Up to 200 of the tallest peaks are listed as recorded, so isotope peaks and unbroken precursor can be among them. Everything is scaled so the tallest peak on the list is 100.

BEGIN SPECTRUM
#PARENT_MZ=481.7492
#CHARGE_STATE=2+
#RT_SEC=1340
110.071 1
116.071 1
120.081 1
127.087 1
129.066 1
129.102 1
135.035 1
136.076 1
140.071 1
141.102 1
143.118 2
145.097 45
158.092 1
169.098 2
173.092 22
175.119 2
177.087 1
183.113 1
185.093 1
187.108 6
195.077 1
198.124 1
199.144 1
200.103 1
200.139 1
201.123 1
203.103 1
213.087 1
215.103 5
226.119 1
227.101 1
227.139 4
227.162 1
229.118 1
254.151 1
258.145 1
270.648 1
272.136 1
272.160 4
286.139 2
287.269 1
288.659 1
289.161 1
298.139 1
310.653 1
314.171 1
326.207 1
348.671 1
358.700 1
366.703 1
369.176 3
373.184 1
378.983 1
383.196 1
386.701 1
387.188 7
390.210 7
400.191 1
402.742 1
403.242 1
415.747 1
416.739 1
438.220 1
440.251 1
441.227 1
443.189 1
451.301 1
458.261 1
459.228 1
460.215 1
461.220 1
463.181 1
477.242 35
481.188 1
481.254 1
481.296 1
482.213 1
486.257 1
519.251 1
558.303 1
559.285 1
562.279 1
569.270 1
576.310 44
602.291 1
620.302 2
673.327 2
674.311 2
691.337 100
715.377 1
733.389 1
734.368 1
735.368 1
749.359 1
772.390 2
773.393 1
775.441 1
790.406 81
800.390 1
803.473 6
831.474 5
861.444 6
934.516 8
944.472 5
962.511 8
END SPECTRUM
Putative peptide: TAVDVSTNR (0.99)
Molecular formula: C38H67N13O16 | Theoretical neutral mass: 961.4829 Da | Backbone bonds with an ion: 8 of 8 | Source protein: Heat shock 70 kDa protein 12B (HSPA12B, Q96MM6) | Position in protein: 667-675
Labelled peaks:
175.119,y1
289.161,y2
390.210,y3
477.242,y4
576.310,y5
288.659,y5(2+)
691.337,y6
790.406,y7
861.444,y8
173.092,b2
272.160,b3
387.188,b4
486.257,b5
158.092,y1-NH3
272.136,y2-NH3
373.184,y3-NH3
459.228,y4-H2O
460.215,y4-NH3
558.303,y5-H2O
559.285,y5-NH3
673.327,y6-H2O
674.311,y6-NH3
772.390,y7-H2O
386.701,y7-H2O(2+)
254.151,b3-H2O
369.176,b4-H2O
145.097,a2
458.261,a5
169.098,internal-VS-H2O
187.108,internal-VS
215.103,internal-VD
286.139,internal-AVD
314.171,internal-VDV
461.220,y4-NH3+i
773.393,y7-H2O+i

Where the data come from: Organism of origin: Homo sapiens. Conditions of this sample: material: primary tumor tissue (colon); clinical group: colorectal adenocarcinoma; extract: HLA class I peptides (W6/32 immunoprecipitation). Keep in mind that nobody digested this sample with a protease before measuring it. What were the spectra measured on? Orbitrap Ascend.